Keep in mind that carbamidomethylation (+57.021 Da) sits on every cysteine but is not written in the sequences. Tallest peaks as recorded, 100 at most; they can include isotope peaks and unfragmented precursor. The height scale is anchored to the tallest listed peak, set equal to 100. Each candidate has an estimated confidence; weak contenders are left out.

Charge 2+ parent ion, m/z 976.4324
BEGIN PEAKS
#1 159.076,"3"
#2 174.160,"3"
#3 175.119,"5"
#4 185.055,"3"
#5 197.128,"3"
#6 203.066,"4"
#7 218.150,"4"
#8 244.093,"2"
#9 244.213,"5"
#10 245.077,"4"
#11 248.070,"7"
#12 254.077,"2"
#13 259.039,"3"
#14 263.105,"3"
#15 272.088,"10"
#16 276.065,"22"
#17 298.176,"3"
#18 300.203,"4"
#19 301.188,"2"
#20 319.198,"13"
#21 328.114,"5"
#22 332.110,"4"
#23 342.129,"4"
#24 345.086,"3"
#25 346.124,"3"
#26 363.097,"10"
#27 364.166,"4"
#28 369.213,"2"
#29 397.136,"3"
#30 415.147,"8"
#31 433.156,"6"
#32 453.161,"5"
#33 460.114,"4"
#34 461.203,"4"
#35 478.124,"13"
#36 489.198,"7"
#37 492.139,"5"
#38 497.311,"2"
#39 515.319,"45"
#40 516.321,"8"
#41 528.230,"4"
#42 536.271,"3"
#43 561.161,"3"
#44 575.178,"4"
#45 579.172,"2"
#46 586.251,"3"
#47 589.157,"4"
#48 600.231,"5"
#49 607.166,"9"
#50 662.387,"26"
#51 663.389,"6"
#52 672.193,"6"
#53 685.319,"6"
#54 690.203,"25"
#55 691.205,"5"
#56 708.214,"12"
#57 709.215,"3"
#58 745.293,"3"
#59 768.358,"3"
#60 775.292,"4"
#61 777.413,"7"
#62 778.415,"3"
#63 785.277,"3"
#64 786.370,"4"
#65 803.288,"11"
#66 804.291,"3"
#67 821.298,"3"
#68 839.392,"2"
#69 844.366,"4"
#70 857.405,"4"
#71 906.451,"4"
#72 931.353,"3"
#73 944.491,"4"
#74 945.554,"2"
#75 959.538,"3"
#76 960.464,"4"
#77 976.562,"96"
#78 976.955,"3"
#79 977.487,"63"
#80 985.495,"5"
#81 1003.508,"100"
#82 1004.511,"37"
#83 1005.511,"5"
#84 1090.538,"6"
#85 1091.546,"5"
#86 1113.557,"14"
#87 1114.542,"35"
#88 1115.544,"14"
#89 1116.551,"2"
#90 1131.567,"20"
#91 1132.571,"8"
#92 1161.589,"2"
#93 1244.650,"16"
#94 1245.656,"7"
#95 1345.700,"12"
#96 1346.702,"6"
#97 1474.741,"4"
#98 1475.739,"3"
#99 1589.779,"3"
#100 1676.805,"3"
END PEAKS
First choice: DCSDETIQPEDFPVTAK
Chance of being right: 0.99
Elemental formula: C82H126N20O33S | Precursor mass error: -0.7 ppm | Intensity explained: 67% | Backbone bonds with an ion: 13 of 16 | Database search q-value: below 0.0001 | Organism: Entamoeba histolytica | Precursor neutral mass: 1950.850 Da
Annotated peaks: 1003.508 is y9 | 515.319 is y5 | 1004.511 is y9 M+1 | 1114.542 is y10-17 | 662.387 is y6 | 690.203 is b6-18 | 276.065 is b2 | 1131.567 is y10 | 1244.650 is y11 | 1113.557 is y10-18 | 1115.544 is y10-17 M+1 | 319.198 is y3 | 478.124 is b4 | 1345.700 is y12 | 708.214 is b6 | 803.288 is b7-18 | 363.097 is b3 | 607.166 is b5 | 1132.571 is y10 M+1 | 516.321 is y5 M+1 | 777.413 is y7 | 489.198 is internal PEDF | 1245.656 is y11 M+1 | 248.070 is a2 | 1346.702 is y12 M+1 | 663.389 is y6 M+1 | 685.319 is internal PEDFPV | 433.156 is internal SDET | 492.139 is internal CSDE | 1005.511 is y9 M+2 | 691.205 is b6-18 M+1 | 328.114 is internal DET-18 | 985.495 is y9-18 | 460.114 is b4-18 | 218.150 is y2 | 1474.741 is y13 | 245.077 is internal DE | 332.110 is internal SDE | 342.129 is internal PED | 906.451 is y8 | 589.157 is b5-18 | 203.066 is internal SD | 821.298 is b7 | 586.251 is internal PEDFP | 804.291 is b7-18 M+1 | 298.176 is internal PVT | 346.124 is internal DET | 1589.779 is y14 | 263.105 is internal DF | 185.055 is internal SD-18 | 197.128 is internal PV | 1676.805 is y15 | 931.353 is b8-18 | 345.086 is b3-18 | 778.415 is y7 M+1 | 709.215 is b6 M+1 | 1475.739 is y13 M+1 | 579.172 is a5 | 369.213 is internal PVTA | 1116.551 is y10-17 M+2 | 301.188 is y3-18 | 497.311 is y5-18

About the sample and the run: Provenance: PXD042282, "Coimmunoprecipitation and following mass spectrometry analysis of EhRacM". Species of origin: Entamoeba histolytica HM-1:IMSS. Recorded for this sample: strain: HM-1:IMSS; material: trophozoites; genotype: empty vector (pEhEx-HA mock); treatment: DSP crosslinking; medium: BIS medium; extract: anti-HA co-immunoprecipitation eluate. Digestion was done with trypsin. Analysis was carried out on Orbitrap Fusion Lumos.